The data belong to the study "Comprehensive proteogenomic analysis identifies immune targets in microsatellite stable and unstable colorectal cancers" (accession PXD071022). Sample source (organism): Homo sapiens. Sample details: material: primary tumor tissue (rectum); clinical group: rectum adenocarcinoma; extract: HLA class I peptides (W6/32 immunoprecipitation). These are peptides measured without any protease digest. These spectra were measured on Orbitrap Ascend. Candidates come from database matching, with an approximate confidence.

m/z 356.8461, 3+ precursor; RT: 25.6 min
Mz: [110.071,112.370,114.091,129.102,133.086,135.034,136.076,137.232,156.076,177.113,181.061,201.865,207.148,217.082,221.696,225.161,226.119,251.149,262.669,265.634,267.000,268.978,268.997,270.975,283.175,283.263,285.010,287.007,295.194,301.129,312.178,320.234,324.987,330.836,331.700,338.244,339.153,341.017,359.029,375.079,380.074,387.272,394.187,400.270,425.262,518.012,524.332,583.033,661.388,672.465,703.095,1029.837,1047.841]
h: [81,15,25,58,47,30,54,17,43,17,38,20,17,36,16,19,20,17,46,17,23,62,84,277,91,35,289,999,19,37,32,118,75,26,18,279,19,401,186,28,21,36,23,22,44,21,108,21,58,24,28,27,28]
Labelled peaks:
* 110.07 = imm. H
* 136.08 = imm. Y
* 156.08 = y1
* 217.08 = a2
* 262.67 = y4^2
* 312.18 = y2
* 425.26 = y3
* 524.33 = y4
* 661.39 = y5
Peptide call: DEYHVIRH
Confidence: strong, 90%
Other contenders: none found
Mods: none
Molecular formula: C47H69N15O14
Calculated mass: 1067.5148 Da
Precursor error: +1.5 ppm
Bond coverage: 5 of 7
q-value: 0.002
Species: Homo sapiens
Observed mass: 1067.516 Da